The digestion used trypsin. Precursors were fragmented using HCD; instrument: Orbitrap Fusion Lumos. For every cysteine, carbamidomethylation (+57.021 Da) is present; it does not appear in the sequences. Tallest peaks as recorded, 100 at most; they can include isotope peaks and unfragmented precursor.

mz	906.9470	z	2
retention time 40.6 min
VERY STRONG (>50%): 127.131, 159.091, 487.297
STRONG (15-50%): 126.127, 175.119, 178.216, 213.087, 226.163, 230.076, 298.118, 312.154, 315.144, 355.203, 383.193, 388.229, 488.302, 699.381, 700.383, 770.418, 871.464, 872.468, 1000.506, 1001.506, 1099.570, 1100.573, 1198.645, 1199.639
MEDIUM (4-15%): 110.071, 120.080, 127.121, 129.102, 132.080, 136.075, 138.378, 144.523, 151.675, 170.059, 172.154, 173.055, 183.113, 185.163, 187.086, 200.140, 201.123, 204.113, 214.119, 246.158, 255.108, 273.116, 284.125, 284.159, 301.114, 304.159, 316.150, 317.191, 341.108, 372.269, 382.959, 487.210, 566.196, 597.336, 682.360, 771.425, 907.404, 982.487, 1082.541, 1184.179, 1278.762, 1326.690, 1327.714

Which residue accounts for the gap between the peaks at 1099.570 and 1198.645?
The residue mass of valine (V) is 99.068, which matches the gap of 99.075.

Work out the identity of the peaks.
175.119 → y1 +R
246.158 → y2 +A
317.191 → y3 +A
388.229 → y4 +A
487.297 → y5 +V
699.381 → y7 +PD
770.418 → y8 +A
871.464 → y9 +T
1000.506 → y10 +E
1099.570 → y11 +V
1198.645 → y12 +V
1326.690 → y13 +Q
173.055 → b2 +DG
230.076 → b3 +G
301.114 → b4 +A
682.360 → y7-NH3
982.487 → y10-H2O
1082.541 → y11-NH3
273.116 → a4
214.119 → AAA internal
284.125 → APD internal
312.154 → PDV internal
315.144 → GAW internal
383.193 → APDV internal
159.091 → immonium W
316.150 → GAW internal iso1
488.302 → y5 iso1
700.383 → y7 iso1
771.425 → y8 iso1
872.468 → y9 iso1
1001.506 → y10 iso1
1199.639 → y12 iso1

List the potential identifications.
1) DGGAWQVVETAPDVAAAR | 0.99

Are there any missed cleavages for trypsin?
No, none.

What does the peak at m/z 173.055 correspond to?
It is b2 at m/z 173.055: the first 2 residues (DG), charge 1+.